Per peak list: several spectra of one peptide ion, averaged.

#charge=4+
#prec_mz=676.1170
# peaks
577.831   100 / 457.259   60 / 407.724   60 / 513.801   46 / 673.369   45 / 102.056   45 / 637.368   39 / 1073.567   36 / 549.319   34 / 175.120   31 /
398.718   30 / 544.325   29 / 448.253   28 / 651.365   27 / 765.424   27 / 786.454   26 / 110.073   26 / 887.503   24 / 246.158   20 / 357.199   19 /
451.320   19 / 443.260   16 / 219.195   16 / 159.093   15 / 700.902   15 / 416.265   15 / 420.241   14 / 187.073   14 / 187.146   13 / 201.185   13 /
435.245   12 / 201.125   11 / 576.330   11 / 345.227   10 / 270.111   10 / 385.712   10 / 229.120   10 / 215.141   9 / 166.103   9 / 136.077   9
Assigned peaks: {"102.056": "imm E", "110.073": "imm H", "175.120": "y1", "187.073": "int GE", "187.146": "int TL-CO", "201.125": "int TV", "215.141": "int TL", "229.120": "int VE", "246.158": "y2", "345.227": "y3", "357.199": "b4(2+)", "398.718": "b5-H2O(2+)", "407.724": "b5(2+)", "416.265": "y4", "420.241": "b1", "435.245": "y8-H2O(2+)", "448.253": "b6-H2O(2+)", "457.259": "b6(2+)", "513.801": "b7(2+)", "544.325": "y5", "549.319": "b8(2+)", "576.330": "b3", "577.831": "b9(2+)", "651.365": "b10(2+)", "673.369": "y6", "700.902": "b11(2+)", "765.424": "b12(2+)", "786.454": "y7", "887.503": "y8", "1073.567": "y10"}
Match: (itraq8)-N(deam)GVHTVLAGFVEVGETLEQAVAR
ID confidence: near certain
Molecular formula: C112[13C]7H193N32[15N]O38
Calculated mass: 2700.4389 Da
Backbone bonds with an ion: 20 of 22
From protein: NAD-capped RNA hydrolase NudC (nudC, P32664)

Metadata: Sample from Escherichia coli. The fragments were produced by HCD.